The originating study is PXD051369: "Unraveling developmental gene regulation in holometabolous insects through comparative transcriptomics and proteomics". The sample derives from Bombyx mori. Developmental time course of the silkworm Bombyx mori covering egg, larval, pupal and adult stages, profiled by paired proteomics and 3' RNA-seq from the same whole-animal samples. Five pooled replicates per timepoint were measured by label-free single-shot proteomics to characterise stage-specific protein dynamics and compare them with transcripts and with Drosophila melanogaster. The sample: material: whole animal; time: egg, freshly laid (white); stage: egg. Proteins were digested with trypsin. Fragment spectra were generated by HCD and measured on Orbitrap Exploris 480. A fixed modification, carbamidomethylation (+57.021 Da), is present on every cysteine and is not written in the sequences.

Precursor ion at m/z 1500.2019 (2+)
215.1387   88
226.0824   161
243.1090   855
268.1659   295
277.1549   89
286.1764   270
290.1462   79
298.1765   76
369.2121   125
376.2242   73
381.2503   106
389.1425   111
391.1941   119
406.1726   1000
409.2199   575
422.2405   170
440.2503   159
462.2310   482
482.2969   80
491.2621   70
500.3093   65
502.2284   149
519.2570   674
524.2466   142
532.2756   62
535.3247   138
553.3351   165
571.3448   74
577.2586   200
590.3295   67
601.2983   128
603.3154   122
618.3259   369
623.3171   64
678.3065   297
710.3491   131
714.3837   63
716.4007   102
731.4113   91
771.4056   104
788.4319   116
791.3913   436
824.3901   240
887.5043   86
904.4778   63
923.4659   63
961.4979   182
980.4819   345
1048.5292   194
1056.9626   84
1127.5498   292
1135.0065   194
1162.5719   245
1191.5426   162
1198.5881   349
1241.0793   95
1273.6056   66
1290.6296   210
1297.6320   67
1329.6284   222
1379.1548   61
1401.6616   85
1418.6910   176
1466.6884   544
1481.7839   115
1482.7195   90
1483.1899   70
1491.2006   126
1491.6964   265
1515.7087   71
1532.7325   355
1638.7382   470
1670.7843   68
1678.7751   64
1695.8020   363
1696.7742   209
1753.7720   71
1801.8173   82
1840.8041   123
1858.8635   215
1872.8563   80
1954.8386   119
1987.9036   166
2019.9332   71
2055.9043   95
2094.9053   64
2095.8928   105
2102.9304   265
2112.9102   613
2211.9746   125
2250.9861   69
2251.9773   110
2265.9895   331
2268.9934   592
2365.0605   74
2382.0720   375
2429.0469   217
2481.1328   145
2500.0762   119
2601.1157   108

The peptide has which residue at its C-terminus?
Arginine (R)

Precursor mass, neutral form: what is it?
2998.389 Da, which is the difference m/z − 1.00728 multiplied by 2.

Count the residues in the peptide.
Length: 26 residues.

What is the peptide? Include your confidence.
{"ALTITAYYDEYYNQQNSGILTDATDR": "confident, 99%"}

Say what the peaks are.
268.1659 (b3-H2O), 286.1764 (b3), 290.1462 (y2), 381.2503 (b4-H2O), 391.1941 (y3), 406.1726 (internal-YNQ), 462.2310 (y4), 482.2969 (b5-H2O), 500.3093 (b5), 553.3351 (b6-H2O), 571.3448 (b6), 577.2586 (y5), 678.3065 (y6), 716.4007 (b7-H2O), 791.3913 (y7), 904.4778 (y8), 961.4979 (y9), 1048.5292 (y10), 1162.5719 (y11), 1273.6056 (y12-NH3), 1290.6296 (y12), 1401.6616 (y13-NH3), 1418.6910 (y13), 1491.2006 (p-H2O(2+)), 1491.6964 (p-NH3(2+)), 1515.7087 (y14-NH3), 1532.7325 (y14), 1678.7751 (y15-NH3), 1695.8020 (y15), 1858.8635 (y16), 1987.9036 (y17), 2102.9304 (y18), 2265.9895 (y19), 2429.0469 (y20), 2500.0762 (y21)

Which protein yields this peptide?
Vitellogenin (VG, Q27309), residues 1148 to 1173 (not unique: other genes encoding it, 1).

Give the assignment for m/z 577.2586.
The ion observed at m/z 577.2586 is y5. It represents the last 5 residues (DATDR), charge 1+.